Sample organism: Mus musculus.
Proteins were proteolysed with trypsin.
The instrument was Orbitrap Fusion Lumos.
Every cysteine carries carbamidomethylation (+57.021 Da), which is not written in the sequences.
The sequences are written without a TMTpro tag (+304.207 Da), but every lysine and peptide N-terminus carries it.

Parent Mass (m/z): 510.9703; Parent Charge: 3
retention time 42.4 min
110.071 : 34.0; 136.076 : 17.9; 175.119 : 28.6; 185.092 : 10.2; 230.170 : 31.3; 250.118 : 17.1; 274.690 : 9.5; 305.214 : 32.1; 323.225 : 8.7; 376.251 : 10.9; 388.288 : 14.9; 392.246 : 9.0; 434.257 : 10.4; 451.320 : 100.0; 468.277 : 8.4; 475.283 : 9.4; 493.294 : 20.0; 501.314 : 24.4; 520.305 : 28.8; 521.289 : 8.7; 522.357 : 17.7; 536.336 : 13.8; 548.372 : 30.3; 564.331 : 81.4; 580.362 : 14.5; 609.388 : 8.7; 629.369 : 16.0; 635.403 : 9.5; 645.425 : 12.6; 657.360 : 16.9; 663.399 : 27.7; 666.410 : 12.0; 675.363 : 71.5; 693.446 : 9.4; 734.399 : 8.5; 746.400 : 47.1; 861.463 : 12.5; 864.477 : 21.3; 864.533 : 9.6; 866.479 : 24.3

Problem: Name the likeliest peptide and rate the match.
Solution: STAVTTGSAK 0.99

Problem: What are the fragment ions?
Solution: tag ion at 305.214 | b1 at 392.246 | y1 at 451.320 | b2-H2O at 475.283 | b2 at 493.294 | y2 at 522.357 | a3 at 536.336 | b3 at 564.331 | y3 at 609.388 | a4 at 635.403 | b4 at 663.399 | y4 at 666.410